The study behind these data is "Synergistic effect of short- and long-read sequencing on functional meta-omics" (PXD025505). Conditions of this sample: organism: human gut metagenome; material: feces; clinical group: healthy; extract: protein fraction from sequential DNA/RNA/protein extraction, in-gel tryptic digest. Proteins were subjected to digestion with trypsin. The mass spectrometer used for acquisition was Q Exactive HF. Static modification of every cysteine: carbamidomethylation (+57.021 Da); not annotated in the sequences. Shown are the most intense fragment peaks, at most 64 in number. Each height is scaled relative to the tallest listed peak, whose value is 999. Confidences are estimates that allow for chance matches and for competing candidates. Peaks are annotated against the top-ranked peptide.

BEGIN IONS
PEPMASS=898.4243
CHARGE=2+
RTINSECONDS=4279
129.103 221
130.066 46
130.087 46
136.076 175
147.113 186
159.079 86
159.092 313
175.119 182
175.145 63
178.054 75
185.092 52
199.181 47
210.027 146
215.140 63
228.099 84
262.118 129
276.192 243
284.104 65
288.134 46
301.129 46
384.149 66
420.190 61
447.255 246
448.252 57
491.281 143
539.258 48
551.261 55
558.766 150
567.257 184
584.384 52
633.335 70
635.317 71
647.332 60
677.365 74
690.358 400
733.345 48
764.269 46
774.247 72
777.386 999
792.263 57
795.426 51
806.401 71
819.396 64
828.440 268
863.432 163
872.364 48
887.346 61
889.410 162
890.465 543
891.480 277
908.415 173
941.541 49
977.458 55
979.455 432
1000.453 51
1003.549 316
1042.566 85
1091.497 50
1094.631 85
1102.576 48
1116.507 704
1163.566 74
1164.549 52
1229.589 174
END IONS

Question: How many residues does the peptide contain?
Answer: Its length is 15 residues.

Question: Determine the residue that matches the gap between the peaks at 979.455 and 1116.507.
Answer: A residue mass of 137.059, that of histidine (H), matches the observed gap of 137.052.

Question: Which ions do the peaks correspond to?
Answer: 175.119 (y1 +R), 647.332 (y5), 908.415 (y7 +CT), 979.455 (y8 +A), 1116.507 (y9 +H), 558.766 (y9(2+)), 1229.589 (y10 +I), 819.396 (y13(2+) +FNF), 159.079 (b2 +SA), 420.190 (b4 +FN), 567.257 (b5 +F), 288.134 (b3-18), 539.258 (a5), 889.410 (precursor-18(2+))

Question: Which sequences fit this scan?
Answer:
* SAFNFIHACTPIMMR	secure, 99%

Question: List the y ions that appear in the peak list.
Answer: y1, y5, y7, y8, y9, y10 and y13.